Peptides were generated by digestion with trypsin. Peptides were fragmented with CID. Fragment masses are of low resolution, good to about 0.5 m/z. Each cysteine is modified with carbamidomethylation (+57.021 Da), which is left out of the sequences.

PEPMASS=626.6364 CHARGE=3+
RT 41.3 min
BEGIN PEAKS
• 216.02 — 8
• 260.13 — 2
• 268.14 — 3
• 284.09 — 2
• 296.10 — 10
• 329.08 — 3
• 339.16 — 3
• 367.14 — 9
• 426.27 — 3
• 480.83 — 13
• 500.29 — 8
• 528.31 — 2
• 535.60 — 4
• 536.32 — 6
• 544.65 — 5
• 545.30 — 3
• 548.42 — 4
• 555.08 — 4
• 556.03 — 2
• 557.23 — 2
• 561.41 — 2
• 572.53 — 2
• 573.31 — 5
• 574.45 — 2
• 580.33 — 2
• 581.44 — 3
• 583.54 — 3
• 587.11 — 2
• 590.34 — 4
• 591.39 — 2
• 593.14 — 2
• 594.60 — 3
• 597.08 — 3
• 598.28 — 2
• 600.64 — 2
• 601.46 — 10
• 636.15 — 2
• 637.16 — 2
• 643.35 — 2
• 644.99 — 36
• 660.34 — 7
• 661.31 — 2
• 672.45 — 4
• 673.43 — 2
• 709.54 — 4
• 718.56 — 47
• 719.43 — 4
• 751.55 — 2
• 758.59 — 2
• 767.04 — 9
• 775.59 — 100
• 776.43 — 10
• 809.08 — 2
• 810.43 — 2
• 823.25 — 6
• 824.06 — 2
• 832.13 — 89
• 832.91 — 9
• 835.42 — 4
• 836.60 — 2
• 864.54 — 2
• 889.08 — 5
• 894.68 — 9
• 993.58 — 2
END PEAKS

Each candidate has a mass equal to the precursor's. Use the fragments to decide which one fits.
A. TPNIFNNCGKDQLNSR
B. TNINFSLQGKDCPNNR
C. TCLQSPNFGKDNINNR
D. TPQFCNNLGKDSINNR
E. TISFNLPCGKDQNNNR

B - TNINFSLQGKDCPNNR.

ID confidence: 0.99
Explained peaks:
mz,ion
216.02,b2
329.08,b3
426.27,b4-NH3
480.83,y8++
500.29,y4
573.31,b5-NH3
574.45,b5-NH3 M+1
590.34,b5
644.99,y11++
718.56,y12++
775.59,y13++ or y6
832.13,y14++
889.08,y15++